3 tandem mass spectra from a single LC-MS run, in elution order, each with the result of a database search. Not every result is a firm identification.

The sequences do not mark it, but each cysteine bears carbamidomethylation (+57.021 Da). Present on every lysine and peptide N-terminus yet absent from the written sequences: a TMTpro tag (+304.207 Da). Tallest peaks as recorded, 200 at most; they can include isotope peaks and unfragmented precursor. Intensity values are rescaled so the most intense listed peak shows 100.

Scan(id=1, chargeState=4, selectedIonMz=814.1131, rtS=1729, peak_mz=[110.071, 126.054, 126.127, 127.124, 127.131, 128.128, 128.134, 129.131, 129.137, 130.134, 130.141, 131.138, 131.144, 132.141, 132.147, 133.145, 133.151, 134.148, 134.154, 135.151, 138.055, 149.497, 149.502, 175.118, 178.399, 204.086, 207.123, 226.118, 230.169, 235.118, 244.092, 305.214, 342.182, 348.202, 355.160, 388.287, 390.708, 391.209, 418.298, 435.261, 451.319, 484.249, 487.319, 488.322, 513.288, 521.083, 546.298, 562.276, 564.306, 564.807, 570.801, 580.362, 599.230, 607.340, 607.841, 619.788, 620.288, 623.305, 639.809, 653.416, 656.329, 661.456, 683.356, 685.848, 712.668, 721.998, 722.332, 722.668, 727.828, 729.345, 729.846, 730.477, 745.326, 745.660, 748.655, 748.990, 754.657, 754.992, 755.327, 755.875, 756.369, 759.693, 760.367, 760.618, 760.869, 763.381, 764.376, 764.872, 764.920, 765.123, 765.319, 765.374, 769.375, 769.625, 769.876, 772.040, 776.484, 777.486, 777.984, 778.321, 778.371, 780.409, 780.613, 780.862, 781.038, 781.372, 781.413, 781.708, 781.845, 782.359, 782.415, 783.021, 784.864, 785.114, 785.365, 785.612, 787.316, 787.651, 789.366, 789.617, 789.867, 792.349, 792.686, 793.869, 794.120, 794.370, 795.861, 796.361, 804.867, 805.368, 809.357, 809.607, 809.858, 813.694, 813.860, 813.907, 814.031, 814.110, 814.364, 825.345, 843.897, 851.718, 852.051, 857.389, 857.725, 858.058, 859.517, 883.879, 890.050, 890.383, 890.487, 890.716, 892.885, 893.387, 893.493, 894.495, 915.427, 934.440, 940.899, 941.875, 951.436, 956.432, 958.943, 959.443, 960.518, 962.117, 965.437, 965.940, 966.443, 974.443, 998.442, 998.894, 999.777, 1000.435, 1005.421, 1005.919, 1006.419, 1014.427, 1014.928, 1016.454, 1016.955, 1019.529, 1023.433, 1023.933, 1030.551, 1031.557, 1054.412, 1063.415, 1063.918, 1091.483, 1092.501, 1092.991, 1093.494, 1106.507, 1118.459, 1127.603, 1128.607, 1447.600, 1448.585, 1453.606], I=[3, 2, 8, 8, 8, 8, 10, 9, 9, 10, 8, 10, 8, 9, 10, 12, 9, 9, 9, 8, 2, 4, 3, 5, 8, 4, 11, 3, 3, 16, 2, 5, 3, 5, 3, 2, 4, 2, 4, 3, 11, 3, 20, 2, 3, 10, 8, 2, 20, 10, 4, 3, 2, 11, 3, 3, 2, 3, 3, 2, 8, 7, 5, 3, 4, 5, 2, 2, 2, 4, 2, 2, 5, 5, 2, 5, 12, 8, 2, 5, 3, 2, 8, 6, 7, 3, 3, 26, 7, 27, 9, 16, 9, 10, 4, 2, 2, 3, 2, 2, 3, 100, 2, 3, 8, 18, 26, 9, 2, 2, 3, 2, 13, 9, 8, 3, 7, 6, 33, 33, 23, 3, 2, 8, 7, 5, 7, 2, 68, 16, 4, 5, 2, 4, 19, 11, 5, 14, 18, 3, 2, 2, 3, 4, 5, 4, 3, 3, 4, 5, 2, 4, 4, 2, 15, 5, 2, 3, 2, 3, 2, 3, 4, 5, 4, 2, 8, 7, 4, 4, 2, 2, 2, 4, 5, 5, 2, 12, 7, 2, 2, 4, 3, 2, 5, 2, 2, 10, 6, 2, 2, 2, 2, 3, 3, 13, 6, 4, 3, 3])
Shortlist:
#1 LS[+79.9663]PERS[+79.9663]SDSESNENEPHLPHGVSQR selected as M+1 - 0.55
#2 LS[+79.9663]PERSS[+79.9663]DSESNENEPHLPHGVSQR selected as M+1 - 0.40
The doubt is over which residue is modified.
Labelled peaks for the leading candidate: 175.118 [y_1+], 546.298 [y_5+], 683.356 [y_6+], 342.182 [y_6++], 780.409 [y_7+], 390.708 [y_7++], 893.493 [y_8+], 1030.551 [y_9+], 1127.603 [y_10+], 564.306 [y_10++], 685.848 [y_12++], 915.427 [y_16++], 958.943 [y_17++], 1016.454 [y_18++], 890.050 [y_23+++], 418.298 [b_1+], 484.249 [b_5++], 941.875 [b_13++], 998.894 [b_14++], 1063.415 [b_15++], 787.316 [b_17+++], 763.381 [y_7-NH3+], 487.319 [b_2-H3PO4+], 435.261 [b_5-H3PO4++], 562.276 [b_7-H3PO4++], 619.788 [b_8-H3PO4++], 727.828 [b_10-H3PO4++], 892.885 [b_13-H3PO4++], 1014.427 [b_15-H3PO4++], 1054.412 [b_15-H2O++], 789.366 [p-H3PO4++++], 809.357 [p-H2O++++], 809.607 [p-NH3++++], 813.860 [p++++], 348.202 [int PHL], 391.209 [int PHGV], 110.071 [imm. H], 305.214 [tag ion], 126.127 [reporter ion], 127.124 [reporter ion], 127.131 [reporter ion], 128.128 [reporter ion], 128.134 [reporter ion], 129.131 [reporter ion], 129.137 [reporter ion], 130.134 [reporter ion], 130.141 [reporter ion], 131.138 [reporter ion], 131.144 [reporter ion], 132.141 [reporter ion], 132.147 [reporter ion], 133.145 [reporter ion], 133.151 [reporter ion], 134.148 [reporter ion], 134.154 [reporter ion], 135.151 [reporter ion], 488.322 [b_2-H3PO4+ 13C], 564.807 [y_10++ 13C], 620.288 [b_8-H3PO4++ 13C], 787.651 [b_17+++ 13C], 789.617 [p-H3PO4++++ 13C], 789.867 [p-H3PO4++++ 13C2], 809.858 [p-NH3++++ 13C], 814.110 [p++++ 13C], 814.364 [p++++ 13C2], 890.383 [y_23+++ 13C], 890.716 [y_23+++ 13C2], 893.387 [b_13-H3PO4++ 13C], 894.495 [y_8+ 13C], 959.443 [y_17++ 13C], 1014.928 [b_15-H3PO4++ 13C], 1016.955 [y_18++ 13C], 1031.557 [y_9+ 13C], 1063.918 [b_15++ 13C], 1128.607 [y_10+ 13C]

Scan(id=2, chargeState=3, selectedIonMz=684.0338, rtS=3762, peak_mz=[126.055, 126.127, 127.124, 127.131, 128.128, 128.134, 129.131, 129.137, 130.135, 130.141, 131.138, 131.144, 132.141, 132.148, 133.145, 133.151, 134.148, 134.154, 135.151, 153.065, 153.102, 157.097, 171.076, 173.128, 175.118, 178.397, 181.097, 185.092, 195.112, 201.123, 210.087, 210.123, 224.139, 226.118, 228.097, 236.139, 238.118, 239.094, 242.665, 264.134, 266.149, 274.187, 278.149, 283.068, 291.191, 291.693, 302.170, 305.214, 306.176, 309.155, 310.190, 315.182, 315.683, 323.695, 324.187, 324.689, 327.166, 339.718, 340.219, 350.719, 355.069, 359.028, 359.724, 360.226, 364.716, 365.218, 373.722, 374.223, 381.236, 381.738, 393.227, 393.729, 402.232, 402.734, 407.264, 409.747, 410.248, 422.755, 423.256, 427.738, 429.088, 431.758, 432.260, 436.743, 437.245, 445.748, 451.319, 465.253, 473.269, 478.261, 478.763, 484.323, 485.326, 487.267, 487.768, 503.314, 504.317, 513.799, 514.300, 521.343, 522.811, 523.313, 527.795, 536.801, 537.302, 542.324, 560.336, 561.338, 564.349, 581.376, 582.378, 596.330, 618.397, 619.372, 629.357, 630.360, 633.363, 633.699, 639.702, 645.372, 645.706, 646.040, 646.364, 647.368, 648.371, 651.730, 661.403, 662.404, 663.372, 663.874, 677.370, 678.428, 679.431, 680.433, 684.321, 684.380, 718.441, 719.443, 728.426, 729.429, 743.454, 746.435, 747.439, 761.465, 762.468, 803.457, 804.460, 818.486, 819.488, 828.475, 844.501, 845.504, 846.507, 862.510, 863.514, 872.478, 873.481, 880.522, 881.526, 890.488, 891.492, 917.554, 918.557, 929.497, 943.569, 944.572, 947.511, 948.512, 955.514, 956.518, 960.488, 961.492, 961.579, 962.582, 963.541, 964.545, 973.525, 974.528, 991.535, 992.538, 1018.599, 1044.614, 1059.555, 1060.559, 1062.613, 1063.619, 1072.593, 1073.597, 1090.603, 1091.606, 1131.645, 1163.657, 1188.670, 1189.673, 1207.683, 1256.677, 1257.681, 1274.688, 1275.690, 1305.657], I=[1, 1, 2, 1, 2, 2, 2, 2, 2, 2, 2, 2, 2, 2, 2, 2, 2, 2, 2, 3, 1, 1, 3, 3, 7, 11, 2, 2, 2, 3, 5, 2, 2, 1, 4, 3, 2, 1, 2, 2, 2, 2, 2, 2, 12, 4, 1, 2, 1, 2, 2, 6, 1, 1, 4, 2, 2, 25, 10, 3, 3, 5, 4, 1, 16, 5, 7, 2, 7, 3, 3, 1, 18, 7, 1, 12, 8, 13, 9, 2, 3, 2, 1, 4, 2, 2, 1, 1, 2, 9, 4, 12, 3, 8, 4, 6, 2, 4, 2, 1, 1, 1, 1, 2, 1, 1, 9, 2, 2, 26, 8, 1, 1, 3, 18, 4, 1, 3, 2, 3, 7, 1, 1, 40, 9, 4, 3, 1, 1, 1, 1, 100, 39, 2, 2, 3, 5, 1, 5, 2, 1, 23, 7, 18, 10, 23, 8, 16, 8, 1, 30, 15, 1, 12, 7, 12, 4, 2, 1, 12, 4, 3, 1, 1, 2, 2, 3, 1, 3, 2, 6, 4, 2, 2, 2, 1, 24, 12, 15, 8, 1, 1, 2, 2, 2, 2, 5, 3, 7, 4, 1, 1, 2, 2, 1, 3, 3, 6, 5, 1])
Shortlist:
#1 PTGSVGSTVTT[+79.9663]PPPLVR - 0.99
Labelled peaks: 175.118 [y_1+], 274.187 [y_2+], 484.323 [y_4+], 242.665 [y_4++], 581.376 [y_5+], 291.191 [y_5++], 678.428 [y_6+], 339.718 [y_6++], 960.488 [y_8+], 1059.555 [y_9+], 503.314 [b_2+], 560.336 [b_3+], 647.368 [b_4+], 746.435 [b_5+], 803.457 [b_6+], 890.488 [b_7+], 991.535 [b_8+], 1090.603 [b_9+], 564.349 [y_5-NH3+], 661.403 [y_6-NH3+], 761.465 [y_7-H3PO4+], 381.236 [y_7-H3PO4++], 862.510 [y_8-H3PO4+], 431.758 [y_8-H3PO4++], 961.579 [y_9-H3PO4+], 542.324 [b_3-H2O+], 629.357 [b_4-H2O+], 728.426 [b_5-H2O+], 872.478 [b_7-H2O+], 973.525 [b_8-H2O+], 1072.593 [b_9-H2O+], 1274.688 [b_11-H3PO4+], 619.372 [a_4+], 718.441 [a_5+], 963.541 [a_8+], 1062.613 [a_9+], 157.097 [int VG], 173.128 [int TV-CO], 195.112 [int PP], 201.123 [int TV], 283.068 [int TT[+79.9663]], 302.170 [int TVT], 407.264 [int PPLV], 504.317 [int PPPLV], 305.214 [tag ion], 126.127 [reporter ion], 127.124 [reporter ion], 127.131 [reporter ion], 128.128 [reporter ion], 128.134 [reporter ion], 129.131 [reporter ion], 129.137 [reporter ion], 130.135 [reporter ion], 130.141 [reporter ion], 131.138 [reporter ion], 131.144 [reporter ion], 132.141 [reporter ion], 132.148 [reporter ion], 133.145 [reporter ion], 133.151 [reporter ion], 134.148 [reporter ion], 134.154 [reporter ion], 135.151 [reporter ion], 291.693 [y_5++ 13C], 340.219 [y_6++ 13C], 381.738 [y_7-H3PO4++ 13C], 432.260 [y_8-H3PO4++ 13C], 485.326 [y_4+ 13C], 561.338 [b_3+ 13C], 582.378 [y_5+ 13C], 630.360 [b_4-H2O+ 13C], 648.371 [b_4+ 13C], 662.404 [y_6-NH3+ 13C], 679.431 [y_6+ 13C], 680.433 [y_6+ 13C2], 719.443 [a_5+ 13C], 729.429 [b_5-H2O+ 13C], 747.439 [b_5+ 13C], 762.468 [y_7-H3PO4+ 13C], 804.460 [b_6+ 13C], 863.514 [y_8-H3PO4+ 13C], 873.481 [b_7-H2O+ 13C], 891.492 [b_7+ 13C], 961.492 [y_8+ 13C], 962.582 [y_9-H3PO4+ 13C], 964.545 [a_8+ 13C], 974.528 [b_8-H2O+ 13C], 992.538 [b_8+ 13C], 1060.559 [y_9+ 13C], 1063.619 [a_9+ 13C], 1073.597 [b_9-H2O+ 13C], 1091.606 [b_9+ 13C], 1275.690 [b_11-H3PO4+ 13C]

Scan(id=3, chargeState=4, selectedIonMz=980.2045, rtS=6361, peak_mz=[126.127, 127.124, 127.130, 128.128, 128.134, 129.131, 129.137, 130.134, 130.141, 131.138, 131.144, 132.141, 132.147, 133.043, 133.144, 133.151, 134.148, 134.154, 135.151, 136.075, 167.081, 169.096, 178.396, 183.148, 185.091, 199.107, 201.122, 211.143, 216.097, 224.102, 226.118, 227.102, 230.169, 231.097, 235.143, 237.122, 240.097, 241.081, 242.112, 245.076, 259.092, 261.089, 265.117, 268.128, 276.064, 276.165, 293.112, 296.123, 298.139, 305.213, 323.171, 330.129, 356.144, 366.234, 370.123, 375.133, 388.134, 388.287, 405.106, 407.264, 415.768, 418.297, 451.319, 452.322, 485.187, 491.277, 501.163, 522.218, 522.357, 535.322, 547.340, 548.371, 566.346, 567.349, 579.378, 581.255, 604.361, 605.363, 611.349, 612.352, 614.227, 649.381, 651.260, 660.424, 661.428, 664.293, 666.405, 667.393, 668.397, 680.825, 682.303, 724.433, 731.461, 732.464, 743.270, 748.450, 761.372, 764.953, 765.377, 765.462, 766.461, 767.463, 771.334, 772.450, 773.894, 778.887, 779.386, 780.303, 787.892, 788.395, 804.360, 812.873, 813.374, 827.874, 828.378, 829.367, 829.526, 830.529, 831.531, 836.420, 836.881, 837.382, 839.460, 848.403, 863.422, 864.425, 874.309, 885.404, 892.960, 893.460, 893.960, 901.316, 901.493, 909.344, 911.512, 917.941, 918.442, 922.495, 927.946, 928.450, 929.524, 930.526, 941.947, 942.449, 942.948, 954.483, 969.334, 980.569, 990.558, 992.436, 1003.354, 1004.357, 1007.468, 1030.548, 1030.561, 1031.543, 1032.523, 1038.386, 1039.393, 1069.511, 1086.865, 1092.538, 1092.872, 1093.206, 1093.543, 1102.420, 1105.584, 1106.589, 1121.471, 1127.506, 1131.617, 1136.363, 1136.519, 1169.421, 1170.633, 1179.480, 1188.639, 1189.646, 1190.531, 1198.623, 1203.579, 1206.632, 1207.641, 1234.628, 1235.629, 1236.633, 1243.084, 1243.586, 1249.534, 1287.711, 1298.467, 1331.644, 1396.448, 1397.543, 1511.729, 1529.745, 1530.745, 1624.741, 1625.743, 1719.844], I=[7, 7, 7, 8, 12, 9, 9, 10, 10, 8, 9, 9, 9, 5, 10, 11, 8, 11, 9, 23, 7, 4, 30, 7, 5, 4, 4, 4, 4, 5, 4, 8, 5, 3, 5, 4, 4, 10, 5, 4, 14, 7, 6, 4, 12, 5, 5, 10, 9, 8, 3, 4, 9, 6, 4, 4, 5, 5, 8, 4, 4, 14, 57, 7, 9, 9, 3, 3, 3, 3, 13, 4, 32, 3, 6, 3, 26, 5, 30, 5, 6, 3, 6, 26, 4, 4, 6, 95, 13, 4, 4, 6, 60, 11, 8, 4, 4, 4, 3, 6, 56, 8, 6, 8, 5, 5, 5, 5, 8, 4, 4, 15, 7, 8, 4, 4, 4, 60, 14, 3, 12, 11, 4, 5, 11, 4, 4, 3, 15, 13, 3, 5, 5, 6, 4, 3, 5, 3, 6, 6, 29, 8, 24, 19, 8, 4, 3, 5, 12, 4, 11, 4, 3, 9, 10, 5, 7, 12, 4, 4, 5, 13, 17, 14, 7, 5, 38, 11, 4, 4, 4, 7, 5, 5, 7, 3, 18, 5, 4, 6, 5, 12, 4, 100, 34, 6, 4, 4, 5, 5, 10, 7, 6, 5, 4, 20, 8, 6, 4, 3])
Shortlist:
#1 LELAVCDEPS[+79.9663]EPEEEEEMEVGTTYVTDK selected as M+1 - 0.99
Labelled peaks: 451.319 [y_1+], 566.346 [y_2+], 667.393 [y_3+], 766.461 [y_4+], 929.524 [y_5+], 1131.617 [y_7+], 1188.639 [y_8+], 1287.711 [y_9+], 418.297 [b_1+], 547.340 [b_2+], 660.424 [b_3+], 731.461 [b_4+], 830.529 [b_5+], 990.558 [b_6+], 1105.584 [b_7+], 1234.628 [b_8+], 649.381 [y_3-H2O+], 748.450 [y_4-H2O+], 911.512 [y_5-H2O+], 1170.633 [y_8-H2O+], 1136.519 [y_17-H2O++], 1529.745 [b_11-H3PO4+], 1206.632 [a_8+], 199.107 [int EP-CO], 201.122 [int VT], 227.102 [int EP], 231.097 [int EE-CO], 237.122 [int TY-CO], 241.081 [int EE-H2O], 245.076 [int DE], 259.092 [int EE], 261.089 [int EM], 265.117 [int TY], 276.064 [int CD], 356.144 [int EPE], 370.123 [int EEE-H2O], 375.133 [int VCD], 388.134 [int EEE], 405.106 [int CDE], 485.187 [int EPEE], 614.227 [int PEEEE], 743.270 [int PEEEEE], 133.043 [imm. C(cam)], 136.075 [imm. Y], 305.213 [tag ion], 126.127 [reporter ion], 127.124 [reporter ion], 127.130 [reporter ion], 128.128 [reporter ion], 128.134 [reporter ion], 129.131 [reporter ion], 129.137 [reporter ion], 130.134 [reporter ion], 130.141 [reporter ion], 131.138 [reporter ion], 131.144 [reporter ion], 132.141 [reporter ion], 132.147 [reporter ion], 133.144 [reporter ion], 133.151 [reporter ion], 134.148 [reporter ion], 134.154 [reporter ion], 135.151 [reporter ion], 452.322 [y_1+ 13C], 567.349 [y_2+ 13C], 661.428 [b_3+ 13C], 668.397 [y_3+ 13C], 732.464 [b_4+ 13C], 767.463 [y_4+ 13C], 831.531 [b_5+ 13C], 930.526 [y_5+ 13C], 1106.589 [b_7+ 13C], 1189.646 [y_8+ 13C], 1207.641 [a_8+ 13C], 1235.629 [b_8+ 13C], 1236.633 [b_8+ 13C2], 1530.745 [b_11-H3PO4+ 13C]

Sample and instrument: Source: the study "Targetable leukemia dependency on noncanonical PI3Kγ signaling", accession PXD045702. This sample is of Homo sapiens origin. Sample conditions: extract: phosphopeptide enrichment (Fe-NTA). The digest was prepared with trypsin. The peptide ions were fragmented by HCD; the mass spectrometer was Orbitrap Fusion Lumos.